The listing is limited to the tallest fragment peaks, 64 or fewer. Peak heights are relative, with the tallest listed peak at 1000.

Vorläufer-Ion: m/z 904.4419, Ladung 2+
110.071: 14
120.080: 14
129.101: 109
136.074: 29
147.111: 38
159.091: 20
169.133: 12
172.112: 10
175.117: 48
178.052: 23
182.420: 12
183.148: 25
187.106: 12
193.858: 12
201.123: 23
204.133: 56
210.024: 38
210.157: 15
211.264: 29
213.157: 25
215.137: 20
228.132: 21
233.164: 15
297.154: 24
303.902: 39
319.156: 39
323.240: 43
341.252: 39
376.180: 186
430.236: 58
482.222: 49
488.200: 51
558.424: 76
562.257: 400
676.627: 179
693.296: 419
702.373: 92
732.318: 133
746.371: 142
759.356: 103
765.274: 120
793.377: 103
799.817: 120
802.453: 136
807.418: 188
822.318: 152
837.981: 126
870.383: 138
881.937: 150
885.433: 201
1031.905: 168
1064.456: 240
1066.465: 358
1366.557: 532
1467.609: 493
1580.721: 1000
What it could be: {"KVLTSTNELEMWGDGK": 0.99}
Calculated mass: 1806.8822 Da
Precursor error: -7.2 ppm
Explained intensity: 53%
Cleavages seen: 10 of 15
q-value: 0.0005
Source protein: NAD-dependent epimerase/dehydratase domain-containing protein (PPAR00522_LOCUS17424, A0A7S0VEM3)
Location: 233-248
Assigned peaks: y1-H2O at 129.101, y1 at 147.111, imm W at 159.091, y2-NH3 at 187.106, y2 at 204.133, b2-H2O at 210.157, y3 at 319.156, b3-H2O at 323.240, b3 at 341.252, y4 at 376.180, y5 at 562.257, y6 at 693.296, y9 at 1064.456, y12 at 1366.557, y13 at 1467.609, y14 at 1580.721

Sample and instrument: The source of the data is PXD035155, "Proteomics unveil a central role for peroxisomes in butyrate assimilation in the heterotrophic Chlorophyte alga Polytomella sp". The origin of the sample is Polytomella sp. SAG 198.80. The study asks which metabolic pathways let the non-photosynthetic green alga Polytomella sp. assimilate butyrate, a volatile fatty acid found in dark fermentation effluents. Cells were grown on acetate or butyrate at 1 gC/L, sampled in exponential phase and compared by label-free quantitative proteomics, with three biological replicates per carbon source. The sample: strain: SAG 198.80; material: cells; medium: HAP medium with acetate (1 gC/L); time: exponential growth phase. Proteins were subjected to digestion with trypsin. MS used: Q Exactive HF.